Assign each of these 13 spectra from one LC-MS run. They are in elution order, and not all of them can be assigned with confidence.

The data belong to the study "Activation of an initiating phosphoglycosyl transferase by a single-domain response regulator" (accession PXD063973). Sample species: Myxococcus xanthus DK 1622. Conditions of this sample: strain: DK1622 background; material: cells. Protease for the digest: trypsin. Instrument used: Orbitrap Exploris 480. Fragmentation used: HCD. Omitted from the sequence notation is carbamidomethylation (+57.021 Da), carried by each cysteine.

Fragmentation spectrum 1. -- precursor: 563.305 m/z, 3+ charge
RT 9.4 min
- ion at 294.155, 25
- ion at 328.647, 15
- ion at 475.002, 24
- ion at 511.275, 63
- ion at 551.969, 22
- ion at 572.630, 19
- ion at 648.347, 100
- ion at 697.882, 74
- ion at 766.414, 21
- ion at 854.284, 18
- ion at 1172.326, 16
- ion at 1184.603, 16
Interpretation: GVHVTATVRPEHAGTR [uncertain]
Annotated peaks:
y12++ 648.347
y13++ 697.882
y14++ 766.414
y14+++ 511.275
b3 294.155

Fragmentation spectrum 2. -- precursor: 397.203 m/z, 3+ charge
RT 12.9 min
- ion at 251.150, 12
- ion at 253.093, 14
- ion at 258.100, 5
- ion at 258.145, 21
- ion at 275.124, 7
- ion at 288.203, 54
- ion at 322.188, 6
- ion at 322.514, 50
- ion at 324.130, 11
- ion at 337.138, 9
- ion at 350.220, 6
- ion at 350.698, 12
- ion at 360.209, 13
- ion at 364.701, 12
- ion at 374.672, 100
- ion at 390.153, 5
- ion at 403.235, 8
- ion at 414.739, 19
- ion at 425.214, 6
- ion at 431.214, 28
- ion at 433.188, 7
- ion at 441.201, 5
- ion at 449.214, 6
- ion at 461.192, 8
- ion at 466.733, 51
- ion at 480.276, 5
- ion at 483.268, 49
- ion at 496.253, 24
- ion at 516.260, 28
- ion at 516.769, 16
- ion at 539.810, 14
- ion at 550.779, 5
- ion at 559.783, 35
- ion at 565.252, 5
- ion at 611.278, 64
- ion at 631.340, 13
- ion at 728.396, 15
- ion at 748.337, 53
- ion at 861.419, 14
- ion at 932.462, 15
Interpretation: ASVALHDASYR [secure]
Calculated mass: 1188.5887 Da
Annotated peaks:
y3 425.214
y4 496.253
y5 611.278
y6 748.337
y6++ 374.672
y7 861.419
y7++ 431.214
y8 932.462
y8++ 466.733
y10++ 559.783
b3 258.145
y10-H2O++ 550.779
internal-LH 251.150
internal-HD 253.093
internal-ALH 322.188
Probable second peptide in the scan: ADHHPDIDIR/3 at m/z 396.86, with y2 288.203, b3 324.130, b4 461.192, y5 631.340, y6 728.396

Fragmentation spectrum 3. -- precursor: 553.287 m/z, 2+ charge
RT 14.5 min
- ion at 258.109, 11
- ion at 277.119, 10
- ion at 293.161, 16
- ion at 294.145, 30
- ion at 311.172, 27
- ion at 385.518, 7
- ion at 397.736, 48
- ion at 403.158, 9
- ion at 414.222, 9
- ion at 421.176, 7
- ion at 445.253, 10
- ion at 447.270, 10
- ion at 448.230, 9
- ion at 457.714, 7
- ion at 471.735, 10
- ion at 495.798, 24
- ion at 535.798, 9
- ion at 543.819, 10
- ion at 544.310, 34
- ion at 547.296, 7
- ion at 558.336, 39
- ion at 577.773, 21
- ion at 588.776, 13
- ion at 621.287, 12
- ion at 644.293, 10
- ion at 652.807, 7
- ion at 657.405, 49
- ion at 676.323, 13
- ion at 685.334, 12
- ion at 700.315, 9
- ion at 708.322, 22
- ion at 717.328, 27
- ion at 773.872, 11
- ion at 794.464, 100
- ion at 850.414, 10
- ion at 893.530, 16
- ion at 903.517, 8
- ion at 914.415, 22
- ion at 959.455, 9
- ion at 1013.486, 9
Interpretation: RGLDGMVTEK [uncertain]
Annotated peaks:
b9 959.455
Probable second peptide in the scan: NPVHVLQAAR/2 at m/z 552.82, with b3 311.172, y4 445.253, b4 448.230, b5 547.296, y5 558.336, y6 657.405, y7 794.464, y8 893.530

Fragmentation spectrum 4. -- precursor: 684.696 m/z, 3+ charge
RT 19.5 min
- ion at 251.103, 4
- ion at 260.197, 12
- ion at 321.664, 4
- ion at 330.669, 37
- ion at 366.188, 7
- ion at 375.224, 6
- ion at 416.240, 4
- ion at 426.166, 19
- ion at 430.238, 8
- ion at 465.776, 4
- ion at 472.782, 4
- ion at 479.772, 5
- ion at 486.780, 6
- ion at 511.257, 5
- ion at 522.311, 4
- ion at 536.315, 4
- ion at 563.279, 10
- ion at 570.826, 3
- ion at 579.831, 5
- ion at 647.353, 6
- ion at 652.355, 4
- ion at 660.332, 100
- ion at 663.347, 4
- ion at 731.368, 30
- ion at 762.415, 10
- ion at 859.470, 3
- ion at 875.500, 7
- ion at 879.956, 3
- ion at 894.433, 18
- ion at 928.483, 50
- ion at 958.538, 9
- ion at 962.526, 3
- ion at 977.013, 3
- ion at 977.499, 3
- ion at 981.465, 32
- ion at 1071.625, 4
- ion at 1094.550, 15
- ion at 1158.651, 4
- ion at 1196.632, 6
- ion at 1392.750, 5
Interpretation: VPPPKNEPVLSYAPGTTER [secure]
Calculated mass: 2051.0688 Da | Species: Myxococcus xanthus
Annotated peaks:
y5 563.279
y6 660.332
y6++ 330.669
y7 731.368
y7++ 366.188
y8 894.433
y9 981.465
y10 1094.550
y16++ 879.956
y17++ 928.483
y18++ 977.013
b7 762.415
b8 859.470
b8++ 430.238
b9 958.538
b9++ 479.772
b10 1071.625
b10++ 536.315
b11 1158.651
b11++ 579.831
b13 1392.750
y6-H2O++ 321.664
b11-H2O++ 570.826
b12-H2O++ 652.355
internal-SY 251.103
internal-PPPKNE 663.347

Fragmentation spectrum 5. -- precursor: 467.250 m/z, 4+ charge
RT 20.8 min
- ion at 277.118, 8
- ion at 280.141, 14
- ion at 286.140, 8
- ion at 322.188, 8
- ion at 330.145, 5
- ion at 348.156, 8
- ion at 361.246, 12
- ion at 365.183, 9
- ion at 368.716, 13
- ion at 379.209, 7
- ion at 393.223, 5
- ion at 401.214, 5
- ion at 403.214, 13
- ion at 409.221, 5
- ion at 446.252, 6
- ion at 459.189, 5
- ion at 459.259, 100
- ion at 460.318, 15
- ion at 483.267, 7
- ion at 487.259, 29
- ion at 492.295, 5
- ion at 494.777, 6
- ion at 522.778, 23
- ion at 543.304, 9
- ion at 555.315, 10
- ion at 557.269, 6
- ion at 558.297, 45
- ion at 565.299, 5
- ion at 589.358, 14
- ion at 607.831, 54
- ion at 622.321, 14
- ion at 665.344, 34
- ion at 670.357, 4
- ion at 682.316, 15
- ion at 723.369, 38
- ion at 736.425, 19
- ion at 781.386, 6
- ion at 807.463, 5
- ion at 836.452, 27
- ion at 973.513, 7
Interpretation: HASLTGDVPPPPAAPPDVK [probable]
Calculated mass: 1864.9683 Da | Species: Myxococcus xanthus
Annotated peaks:
y5 555.315
y9++ 446.252
y10++ 494.777
y11++ 543.304
b4 409.221
b7 682.316
b8 781.386
y14-NH3++ 670.357

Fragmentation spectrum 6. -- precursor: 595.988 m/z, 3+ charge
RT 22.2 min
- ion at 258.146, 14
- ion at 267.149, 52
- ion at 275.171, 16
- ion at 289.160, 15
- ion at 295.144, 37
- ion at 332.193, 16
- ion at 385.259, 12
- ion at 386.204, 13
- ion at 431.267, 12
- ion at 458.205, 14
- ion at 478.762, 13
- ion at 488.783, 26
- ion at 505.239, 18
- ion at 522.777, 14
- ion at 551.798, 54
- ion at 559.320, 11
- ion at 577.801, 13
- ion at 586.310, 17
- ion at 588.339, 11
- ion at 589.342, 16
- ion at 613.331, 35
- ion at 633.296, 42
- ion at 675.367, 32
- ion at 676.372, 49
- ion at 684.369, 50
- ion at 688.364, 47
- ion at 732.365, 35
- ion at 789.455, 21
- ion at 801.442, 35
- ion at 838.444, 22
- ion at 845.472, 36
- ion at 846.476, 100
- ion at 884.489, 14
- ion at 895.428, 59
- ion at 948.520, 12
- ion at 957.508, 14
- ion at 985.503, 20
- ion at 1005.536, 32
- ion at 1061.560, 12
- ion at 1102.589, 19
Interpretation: KAAAAAEAPGFLEQVGQK [secure]
Calculated mass: 1784.9421 Da | Species: Myxococcus xanthus
Annotated peaks:
y2 275.171
y3 332.193
y5 559.320
y6 688.364
y7 801.442
y8 948.520
y9 1005.536
y10 1102.589
y10++ 551.798
b7 613.331
b8 684.369
b10 838.444
b11 985.503
y2-NH3 258.146
Probable second peptide in the scan: FFYVQTDGGR/2 at m/z 595.28, with y3 289.160, b2 295.144, b3 458.205, y5 505.239, y6 633.296, y7 732.365, y8 895.428

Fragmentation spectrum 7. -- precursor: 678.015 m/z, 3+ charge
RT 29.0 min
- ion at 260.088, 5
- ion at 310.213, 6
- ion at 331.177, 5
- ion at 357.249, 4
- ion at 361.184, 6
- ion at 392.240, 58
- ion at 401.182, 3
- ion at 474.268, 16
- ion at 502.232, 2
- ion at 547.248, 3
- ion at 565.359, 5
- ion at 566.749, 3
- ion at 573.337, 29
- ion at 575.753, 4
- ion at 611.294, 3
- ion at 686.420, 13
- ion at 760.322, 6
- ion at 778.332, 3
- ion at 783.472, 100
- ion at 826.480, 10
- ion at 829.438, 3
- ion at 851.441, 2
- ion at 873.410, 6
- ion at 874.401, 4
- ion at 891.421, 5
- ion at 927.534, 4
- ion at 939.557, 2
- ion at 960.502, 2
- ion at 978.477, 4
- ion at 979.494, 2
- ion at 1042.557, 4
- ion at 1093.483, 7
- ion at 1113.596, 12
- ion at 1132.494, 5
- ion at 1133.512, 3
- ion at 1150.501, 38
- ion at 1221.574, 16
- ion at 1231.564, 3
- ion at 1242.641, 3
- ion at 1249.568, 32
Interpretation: EFSREELSDGVPLVLADR [secure]
Calculated mass: 2031.0273 Da | Species: Myxococcus xanthus
Annotated peaks:
y3 361.184
y4 474.268
y5 573.337
y6 686.420
y7 783.472
y7++ 392.240
y9 939.557
b6 778.332
b7 891.421
b9 1093.483
b9++ 547.248
b10 1150.501
b10++ 575.753
b11 1249.568
b6-H2O 760.322
b7-H2O 873.410
b7-NH3 874.401
b10-H2O 1132.494
b10-H2O++ 566.749
b11-H2O 1231.564
a11 1221.574
internal-SDG 260.088
internal-VPL 310.213

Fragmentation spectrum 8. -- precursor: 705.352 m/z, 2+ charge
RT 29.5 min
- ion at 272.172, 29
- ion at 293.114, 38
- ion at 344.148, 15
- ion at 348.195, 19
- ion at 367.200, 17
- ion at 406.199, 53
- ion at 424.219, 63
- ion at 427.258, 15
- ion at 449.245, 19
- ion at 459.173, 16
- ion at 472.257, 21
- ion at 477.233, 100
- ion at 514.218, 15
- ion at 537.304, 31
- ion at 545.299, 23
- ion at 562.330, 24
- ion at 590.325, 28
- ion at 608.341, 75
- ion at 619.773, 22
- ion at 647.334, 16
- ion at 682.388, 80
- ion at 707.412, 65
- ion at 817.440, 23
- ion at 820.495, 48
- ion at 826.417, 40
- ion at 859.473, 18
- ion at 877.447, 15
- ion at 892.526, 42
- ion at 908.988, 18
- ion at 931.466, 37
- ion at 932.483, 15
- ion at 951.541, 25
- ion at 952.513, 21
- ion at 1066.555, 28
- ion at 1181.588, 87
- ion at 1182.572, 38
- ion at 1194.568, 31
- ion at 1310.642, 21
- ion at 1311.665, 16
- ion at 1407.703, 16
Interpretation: VEDDMLVAIGYGK [secure]
Calculated mass: 1408.6908 Da
Annotated peaks:
y3 367.200
y4 424.219
y5 537.304
y6 608.341
y7 707.412
y8 820.495
y9 951.541
y10 1066.555
y11 1181.588
y12 1310.642
b3 344.148
b4 459.173

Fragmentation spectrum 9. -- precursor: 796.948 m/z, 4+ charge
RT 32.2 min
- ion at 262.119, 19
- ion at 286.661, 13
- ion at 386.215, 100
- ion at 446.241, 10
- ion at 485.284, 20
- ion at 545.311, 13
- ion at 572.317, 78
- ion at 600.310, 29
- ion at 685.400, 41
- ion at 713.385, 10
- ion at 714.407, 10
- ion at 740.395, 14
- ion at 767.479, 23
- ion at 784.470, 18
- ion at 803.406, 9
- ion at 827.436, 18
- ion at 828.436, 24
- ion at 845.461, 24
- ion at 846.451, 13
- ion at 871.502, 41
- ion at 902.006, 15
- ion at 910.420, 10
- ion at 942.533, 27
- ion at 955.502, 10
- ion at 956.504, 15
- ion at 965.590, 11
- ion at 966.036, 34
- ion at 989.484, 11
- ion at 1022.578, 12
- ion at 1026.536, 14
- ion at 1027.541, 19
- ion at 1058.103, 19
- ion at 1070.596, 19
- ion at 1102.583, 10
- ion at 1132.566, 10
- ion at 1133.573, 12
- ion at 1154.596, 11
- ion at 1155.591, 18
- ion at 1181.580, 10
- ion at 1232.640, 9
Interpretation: KKGASPVVPTPSGDSAPILQLAQASVIPTAQR [probable]
Calculated mass: 3183.7616 Da | Species: Myxococcus xanthus
Annotated peaks:
y5 572.317
y5++ 286.661
y6 685.400
y7 784.470
y8 871.502
y9 942.533
y10 1070.596
b8 767.479
b16++ 740.395
b18++ 845.461
b19++ 902.006
b20++ 966.036
b21++ 1022.578
b22++ 1058.103
Probable second peptide in the scan: GFGLAVSDVSQAVQAQNLDVPGGR/3 at m/z 795.75, with b3 262.119, y4 386.215, b5 446.241, y5 485.284, b6 545.311, y6 600.310, y8 827.436, y9 955.502, y10 1026.536, b12 1132.566, y11 1154.596

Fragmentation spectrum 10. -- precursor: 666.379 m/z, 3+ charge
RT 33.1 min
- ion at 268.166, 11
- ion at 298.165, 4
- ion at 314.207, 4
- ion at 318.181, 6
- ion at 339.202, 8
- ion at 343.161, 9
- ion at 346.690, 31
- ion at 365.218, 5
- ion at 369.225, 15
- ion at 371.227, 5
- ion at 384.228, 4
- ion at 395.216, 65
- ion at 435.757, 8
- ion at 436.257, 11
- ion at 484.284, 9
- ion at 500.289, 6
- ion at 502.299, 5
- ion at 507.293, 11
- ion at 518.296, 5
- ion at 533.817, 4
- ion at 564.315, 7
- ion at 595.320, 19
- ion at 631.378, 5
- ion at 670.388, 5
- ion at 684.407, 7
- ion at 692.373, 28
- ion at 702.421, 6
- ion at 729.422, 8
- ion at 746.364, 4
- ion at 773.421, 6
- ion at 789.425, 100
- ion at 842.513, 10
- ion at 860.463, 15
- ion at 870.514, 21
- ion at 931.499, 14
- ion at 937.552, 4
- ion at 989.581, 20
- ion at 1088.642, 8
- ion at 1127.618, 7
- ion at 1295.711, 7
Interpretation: TVIGFIAPAPVAAPPPEPPR [secure]
Calculated mass: 1996.1146 Da | Species: Myxococcus xanthus
Annotated peaks:
y3 369.225
y5 595.320
y5++ 298.165
y6 692.373
y6++ 346.690
y7 789.425
y7++ 395.216
y8 860.463
y9 931.499
y11 1127.618
y11++ 564.315
y13 1295.711
b3 314.207
b4 371.227
b5 518.296
b6 631.378
b7 702.421
b9 870.514
b5-H2O 500.289
b7-H2O 684.407
internal-APV 268.166
internal-IGF 318.181
internal-APVA 339.202
internal-PAPV 365.218
internal-PAPVA 436.257
internal-PAPVAA 507.293
Probable second peptide in the scan: NEVFLNIVEVR/2 at m/z 666.37, with b3 343.161, y4 502.299, y6 729.422, y7 842.513, y8 989.581, y9 1088.642

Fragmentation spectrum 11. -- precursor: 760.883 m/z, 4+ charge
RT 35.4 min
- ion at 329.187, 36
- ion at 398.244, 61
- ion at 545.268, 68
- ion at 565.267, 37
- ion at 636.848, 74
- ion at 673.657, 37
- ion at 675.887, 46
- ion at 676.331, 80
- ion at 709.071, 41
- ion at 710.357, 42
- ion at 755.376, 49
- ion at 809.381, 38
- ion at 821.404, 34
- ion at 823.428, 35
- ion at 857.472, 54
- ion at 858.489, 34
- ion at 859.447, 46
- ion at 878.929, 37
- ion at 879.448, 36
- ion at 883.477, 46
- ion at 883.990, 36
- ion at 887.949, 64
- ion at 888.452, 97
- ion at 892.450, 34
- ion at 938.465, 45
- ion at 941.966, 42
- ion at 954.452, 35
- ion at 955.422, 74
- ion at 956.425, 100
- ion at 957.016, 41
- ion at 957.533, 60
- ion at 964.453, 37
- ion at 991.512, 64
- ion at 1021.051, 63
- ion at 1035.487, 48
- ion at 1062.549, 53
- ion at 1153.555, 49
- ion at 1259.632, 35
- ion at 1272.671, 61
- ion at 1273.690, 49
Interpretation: GPDGAQLALDSQLGSGSVDPLAGLAYQHFR [probable]
Calculated mass: 3039.5050 Da | Species: Myxococcus xanthus
Annotated peaks:
y6 821.404
y8 991.512
y9 1062.549
y11 1272.671
y11++ 636.848
y16++ 859.447
y17++ 887.949
b8 710.357
b9 823.428
b10 938.465
b12 1153.555
y17-H2O++ 878.929
y17-NH3++ 879.448
y17++ isotope 888.452

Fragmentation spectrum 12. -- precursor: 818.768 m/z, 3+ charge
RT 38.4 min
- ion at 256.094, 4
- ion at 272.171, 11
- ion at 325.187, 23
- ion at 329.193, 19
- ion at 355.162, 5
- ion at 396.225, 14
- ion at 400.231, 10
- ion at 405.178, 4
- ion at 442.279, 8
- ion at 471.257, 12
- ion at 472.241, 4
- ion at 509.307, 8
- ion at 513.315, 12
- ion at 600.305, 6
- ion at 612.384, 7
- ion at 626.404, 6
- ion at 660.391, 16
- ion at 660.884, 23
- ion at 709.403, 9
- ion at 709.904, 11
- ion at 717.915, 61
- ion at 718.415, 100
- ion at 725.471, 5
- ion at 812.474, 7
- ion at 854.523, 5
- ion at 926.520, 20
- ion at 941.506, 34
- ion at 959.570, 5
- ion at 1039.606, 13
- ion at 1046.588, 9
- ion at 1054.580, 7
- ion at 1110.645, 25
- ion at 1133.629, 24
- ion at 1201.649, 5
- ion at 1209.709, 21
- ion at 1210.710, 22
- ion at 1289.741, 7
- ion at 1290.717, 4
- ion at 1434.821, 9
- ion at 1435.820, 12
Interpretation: DASVVVVAGPTQEFLPEELNALR [uncertain]
Annotated peaks:
y8 941.506
y8++ 471.257
y9 1054.580
y10 1201.649
b5 472.241
b3-H2O 256.094
b4-H2O 355.162

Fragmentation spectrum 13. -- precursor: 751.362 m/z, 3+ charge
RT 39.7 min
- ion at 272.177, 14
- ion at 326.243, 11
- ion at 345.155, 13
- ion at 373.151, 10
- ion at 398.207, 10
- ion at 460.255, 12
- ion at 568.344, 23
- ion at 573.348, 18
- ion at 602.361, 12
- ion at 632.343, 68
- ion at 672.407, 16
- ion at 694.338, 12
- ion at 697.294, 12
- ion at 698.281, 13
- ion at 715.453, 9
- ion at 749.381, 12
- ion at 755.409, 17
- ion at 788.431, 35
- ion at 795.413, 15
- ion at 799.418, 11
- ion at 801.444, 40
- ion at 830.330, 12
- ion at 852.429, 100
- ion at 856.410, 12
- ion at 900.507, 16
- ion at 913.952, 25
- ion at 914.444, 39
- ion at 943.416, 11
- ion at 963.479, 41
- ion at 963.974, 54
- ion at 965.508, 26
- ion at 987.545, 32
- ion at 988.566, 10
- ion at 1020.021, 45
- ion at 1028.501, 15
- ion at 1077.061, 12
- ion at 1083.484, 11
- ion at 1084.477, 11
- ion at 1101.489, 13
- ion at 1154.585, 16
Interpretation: EGWDNIDITGWLGYPM[Oxidation]QIK [probable]
Calculated mass: 2251.0620 Da | Species: Myxococcus xanthus
Annotated peaks:
y5 632.343
y6 795.413
y6++ 398.207
y7 852.429
y8 965.508
b3 373.151
b7 830.330
b8 943.416
b10 1101.489
y5-CH4SO 568.344
y7-CH4SO 788.431
b6-H2O 697.294
b6-NH3 698.281
b10-H2O 1083.484
a3 345.155
Probable second peptide in the scan: WLLDQVPASSGISVEVLDVAR/3 at m/z 752.08, with y4 460.255, y6 672.407, b6 755.409, y7 801.444, y9 987.545, b11 1154.585